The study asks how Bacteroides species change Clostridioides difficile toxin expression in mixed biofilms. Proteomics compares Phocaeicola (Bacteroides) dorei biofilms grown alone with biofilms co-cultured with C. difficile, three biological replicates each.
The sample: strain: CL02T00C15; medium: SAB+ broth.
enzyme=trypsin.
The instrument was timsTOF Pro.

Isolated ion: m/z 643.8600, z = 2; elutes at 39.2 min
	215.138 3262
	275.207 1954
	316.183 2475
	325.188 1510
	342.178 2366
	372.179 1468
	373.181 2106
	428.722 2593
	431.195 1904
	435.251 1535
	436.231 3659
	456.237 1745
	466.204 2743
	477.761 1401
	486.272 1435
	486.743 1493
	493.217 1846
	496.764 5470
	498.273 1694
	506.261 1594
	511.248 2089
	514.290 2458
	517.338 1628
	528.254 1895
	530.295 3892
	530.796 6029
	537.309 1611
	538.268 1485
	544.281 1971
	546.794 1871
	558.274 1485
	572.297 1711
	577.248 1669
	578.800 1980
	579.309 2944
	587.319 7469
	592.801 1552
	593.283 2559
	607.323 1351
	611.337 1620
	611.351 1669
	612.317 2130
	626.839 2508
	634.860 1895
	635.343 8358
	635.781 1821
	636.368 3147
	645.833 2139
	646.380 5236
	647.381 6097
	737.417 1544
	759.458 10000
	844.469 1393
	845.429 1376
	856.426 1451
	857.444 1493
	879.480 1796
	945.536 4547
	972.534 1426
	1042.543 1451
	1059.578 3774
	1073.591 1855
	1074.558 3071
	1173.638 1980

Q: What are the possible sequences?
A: INNWIEEIKK
Conf.: high
Not ruled out: -

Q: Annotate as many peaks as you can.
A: 275.21 y2; 517.34 y4; 646.38 y5; 759.46 y6; 945.54 y7; 1059.58 y8; 530.30 y8^2+; 1173.64 y9; 587.32 y9^2+; 342.18 b3; 528.25 b4; 1042.54 y8-NH3; 578.80 y9-NH3^2+; 634.86 p-H2O^2+; 635.34 p-NH3^2+; 372.18 int. IEE